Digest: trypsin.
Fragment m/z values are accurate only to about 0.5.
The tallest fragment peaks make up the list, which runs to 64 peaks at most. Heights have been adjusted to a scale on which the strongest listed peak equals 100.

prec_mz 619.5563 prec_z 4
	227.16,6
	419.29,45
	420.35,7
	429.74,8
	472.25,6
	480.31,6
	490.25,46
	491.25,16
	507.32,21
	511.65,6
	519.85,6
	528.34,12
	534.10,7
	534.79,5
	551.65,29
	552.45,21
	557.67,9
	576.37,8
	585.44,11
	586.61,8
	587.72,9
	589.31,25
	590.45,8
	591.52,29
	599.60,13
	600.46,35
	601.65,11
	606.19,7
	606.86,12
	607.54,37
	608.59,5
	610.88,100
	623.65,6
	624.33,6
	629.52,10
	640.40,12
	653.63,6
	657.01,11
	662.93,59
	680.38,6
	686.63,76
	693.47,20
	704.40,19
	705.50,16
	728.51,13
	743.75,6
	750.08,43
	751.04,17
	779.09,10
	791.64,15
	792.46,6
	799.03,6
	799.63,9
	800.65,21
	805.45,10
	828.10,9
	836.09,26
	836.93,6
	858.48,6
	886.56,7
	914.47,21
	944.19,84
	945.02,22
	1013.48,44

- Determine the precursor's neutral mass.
  Applying (m/z − 1.00728) × 4 yields 2474.196 Da.

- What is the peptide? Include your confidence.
  DKQM[Oxidation]TEADHTVIITATDVAGNTK
Assignment confidence: 0.99

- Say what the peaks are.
  b2-NH3 at 227.16, y4 at 419.29, y4 13C at 420.35, y5-H2O at 472.25, y5 at 490.25, y5 13C at 491.25, y17³⁺ at 576.37, y6 at 589.31, y6 13C at 590.45, b16³⁺ at 591.52, b18³⁺ at 662.93, b19³⁺ at 686.63, b12²⁺ or y14-H2O²⁺ at 693.47, y7 at 704.40, b13²⁺ at 750.08, b14-H2O²⁺ at 791.64, b14²⁺ at 800.65, y8 at 805.45, b15²⁺ at 836.09, y9-H2O at 858.48, b16²⁺ at 886.56, b17²⁺ at 944.19

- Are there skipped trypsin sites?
  1 missed: after K2.

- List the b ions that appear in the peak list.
  b13, b14, b15, b16, b17, b18 and b19.